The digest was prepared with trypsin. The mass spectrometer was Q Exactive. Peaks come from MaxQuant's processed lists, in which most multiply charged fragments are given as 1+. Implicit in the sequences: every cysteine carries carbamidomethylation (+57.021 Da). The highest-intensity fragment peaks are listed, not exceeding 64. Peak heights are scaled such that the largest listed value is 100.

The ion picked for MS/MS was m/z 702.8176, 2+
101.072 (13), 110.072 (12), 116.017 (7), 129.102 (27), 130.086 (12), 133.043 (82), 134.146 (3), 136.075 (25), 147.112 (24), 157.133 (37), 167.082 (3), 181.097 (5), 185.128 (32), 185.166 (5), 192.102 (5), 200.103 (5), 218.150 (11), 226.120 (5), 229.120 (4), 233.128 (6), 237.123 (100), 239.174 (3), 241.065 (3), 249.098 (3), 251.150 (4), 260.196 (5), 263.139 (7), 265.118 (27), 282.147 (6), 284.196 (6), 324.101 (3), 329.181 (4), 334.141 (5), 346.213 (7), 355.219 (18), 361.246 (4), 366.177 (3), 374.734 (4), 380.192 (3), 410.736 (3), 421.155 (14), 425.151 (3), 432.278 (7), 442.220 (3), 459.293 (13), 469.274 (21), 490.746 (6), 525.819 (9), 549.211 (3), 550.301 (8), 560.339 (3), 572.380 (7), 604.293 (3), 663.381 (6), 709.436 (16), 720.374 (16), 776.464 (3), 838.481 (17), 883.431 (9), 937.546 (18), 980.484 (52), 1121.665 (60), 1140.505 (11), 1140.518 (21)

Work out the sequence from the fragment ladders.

Charge 2+ and m/z 702.8176 put the neutral mass of the precursor at 1403.621 Da.

y ladder as read from the C-terminus, with water plus a proton (19.018) as the base:
y1 147.112: +128.094 = K
y2 260.196: +113.084 = L/I
y3 361.246: +101.050 = T
y4 432.278: +71.032 = A
y5 560.339: +128.061 = Q
y6 720.374: +160.035 = C(+57.02)
y7 883.431: +163.057 = Y
y8 980.484: +97.053 = P
y9 1140.518: +160.034 = C(+57.02)
Mass difference, last y ion to MH+: 264.11 = perhaps T + Y (order unknown)

b series read N-terminus first; origin at a proton (1.007):
b2 265.118: +264.111 = perhaps T + Y (order unknown)
b3 425.151: +160.033 = C(+57.02)

Result: <gap 264.111>CPYCQATLK, incomplete where a mass is shown. Each L may be isoleucine.

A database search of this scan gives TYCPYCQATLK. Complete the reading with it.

TY weighs 264.111, for the gap of 264.111.
The whole peptide comes to 1403.621 Da, against 1403.621 measured.

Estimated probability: 0.99
Annotation:
147.112 y1+
260.196 y2+
361.246 y3+
432.278 y4+
560.339 y5+
720.374 y6+
883.431 y7+
442.220 y7++
980.484 y8+
490.746 y8++
1140.518 y9+
265.118 b2+
425.151 b3+
129.102 y1-H2O+
130.086 y1-NH3+
237.123 a2+
421.155 int(YCP)
549.211 int(PYCQ)
101.072 imm Q
133.043 imm C(cam)
136.075 imm Y